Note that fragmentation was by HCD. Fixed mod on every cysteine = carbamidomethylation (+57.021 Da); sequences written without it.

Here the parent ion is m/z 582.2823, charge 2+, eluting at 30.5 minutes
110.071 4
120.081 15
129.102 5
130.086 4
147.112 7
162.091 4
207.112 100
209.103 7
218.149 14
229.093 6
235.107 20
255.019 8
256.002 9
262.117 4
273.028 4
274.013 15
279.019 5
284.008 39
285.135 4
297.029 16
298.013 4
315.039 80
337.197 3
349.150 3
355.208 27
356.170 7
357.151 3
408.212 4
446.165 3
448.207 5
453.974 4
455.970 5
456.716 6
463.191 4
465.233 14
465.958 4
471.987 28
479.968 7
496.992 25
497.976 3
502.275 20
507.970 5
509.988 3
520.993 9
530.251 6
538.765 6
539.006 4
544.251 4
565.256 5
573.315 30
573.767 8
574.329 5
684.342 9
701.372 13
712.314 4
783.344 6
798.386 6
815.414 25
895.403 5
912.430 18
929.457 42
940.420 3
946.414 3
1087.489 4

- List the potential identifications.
  SFNNQAFHAK
Est. probability: 0.99
Close rivals: none found

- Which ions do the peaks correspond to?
  imm H	110.071
imm F	120.081
y1-H2O	129.102
y1-NH3	130.086
y1	147.112
a2	207.112
int. HA	209.103
y2	218.149
int. NN	229.093
b2	235.107
int. FN	262.117
int. FH	285.135
y3-H2O	337.197
b3	349.150
y3	355.208
int. AFH	356.170
int. NNQ	357.151
y7++	408.212
b4-NH3	446.165
y8-NH3++	456.716
b4	463.191
y8++	465.233
y4	502.275
y9-NH3++	530.251
y9++	538.765
y5	573.315
prec-NH3++	573.767
y6-NH3	684.342
y6	701.372
y7-NH3	798.386
y7	815.414
y8-NH3	912.430
y8	929.457
b8	946.414

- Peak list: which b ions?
  b2, b3, b4 and b8.

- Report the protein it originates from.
  Serine/threonine-protein phosphatase 4 regulatory subunit 4 (PPP4R4, Q6NUP7), residues 775 to 784.